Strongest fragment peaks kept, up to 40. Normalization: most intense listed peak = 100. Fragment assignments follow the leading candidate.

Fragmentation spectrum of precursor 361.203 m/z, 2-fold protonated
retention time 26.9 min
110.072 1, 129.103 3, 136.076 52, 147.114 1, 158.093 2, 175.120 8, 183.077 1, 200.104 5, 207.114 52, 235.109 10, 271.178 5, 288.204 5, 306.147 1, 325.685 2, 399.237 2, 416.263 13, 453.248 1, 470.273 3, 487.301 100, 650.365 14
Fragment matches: 136.076: imm Y, 158.093: y1-NH3, 175.120: y1, 200.104: AQ internal, 207.114: a2, 235.109: b2, 271.178: y2-NH3, 288.204: y2, 306.147: b3, 325.685: y5++, 399.237: y3-NH3, 416.263: y3, 470.273: y4-NH3, 487.301: y4, 650.365: y5
Peptide candidates:
- AYAQIR (0.99)
Modified residues: none
Calculated monoisotopic mass: 720.3919 Da
Share of listed intensity explained: 97%
Taxon: Homo sapiens
Neutral mass: 720.391 Da

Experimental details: Sample organism: Homo sapiens. Protease used: trypsin. The fragments were produced by HCD.